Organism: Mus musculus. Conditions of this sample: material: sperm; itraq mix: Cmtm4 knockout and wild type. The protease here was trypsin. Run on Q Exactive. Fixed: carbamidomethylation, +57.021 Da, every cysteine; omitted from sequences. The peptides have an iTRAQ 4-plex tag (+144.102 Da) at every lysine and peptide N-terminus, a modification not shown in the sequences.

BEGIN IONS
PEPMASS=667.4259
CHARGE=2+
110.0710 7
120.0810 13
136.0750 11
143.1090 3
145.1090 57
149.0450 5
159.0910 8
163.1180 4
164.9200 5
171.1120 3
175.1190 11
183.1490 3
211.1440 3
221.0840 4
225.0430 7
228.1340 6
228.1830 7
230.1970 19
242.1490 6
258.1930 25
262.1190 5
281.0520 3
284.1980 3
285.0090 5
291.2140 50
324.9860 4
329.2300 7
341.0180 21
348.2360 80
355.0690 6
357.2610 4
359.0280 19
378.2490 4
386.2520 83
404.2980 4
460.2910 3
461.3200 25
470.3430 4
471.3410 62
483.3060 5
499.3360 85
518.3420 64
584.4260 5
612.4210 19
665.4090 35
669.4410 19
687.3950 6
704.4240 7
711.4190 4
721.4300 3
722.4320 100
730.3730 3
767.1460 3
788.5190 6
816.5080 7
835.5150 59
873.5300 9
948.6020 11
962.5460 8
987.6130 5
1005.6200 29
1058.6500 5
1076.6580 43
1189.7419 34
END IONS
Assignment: LAGLLGFGLGK
Match probability: 99%
Lower-ranked matches: none found
Mods: only the fixed ones; Elemental formula: C58[13C]6H108N14[15N]2O14; Theoretical neutral mass: 1332.8373 Da; Explained intensity: 80%; Bonds covered: 10 of 10; Protein match: OCIA domain-containing protein 2 (Ociad2, Q9D8W7); Location: 89-99; Organism: Mus musculus
Annotation: immonium F = 120.08 | intact tag = 145.11 | GL internal = 171.11 | GLG internal = 228.13 | a_1 = 230.20 | AGL internal = 242.15 | b_1 = 258.19 | GFG internal = 262.12 | GLL internal = 284.20 | y_1 = 291.21 | b_2 = 329.23 | y_2 = 348.24 | b_3 = 386.25 | y_3 = 461.32 | a_4 = 471.34 | b_4 = 499.34 | y_4 = 518.34 | a_5 = 584.43 | b_5 = 612.42 | y_5 = 665.41 | b_6 = 669.44 | y_6 = 722.43 | a_7 = 788.52 | b_7 = 816.51 | y_7 = 835.52 | b_8 = 873.53 | y_8 = 948.60 | y_9 = 1005.62 | y_10 = 1076.66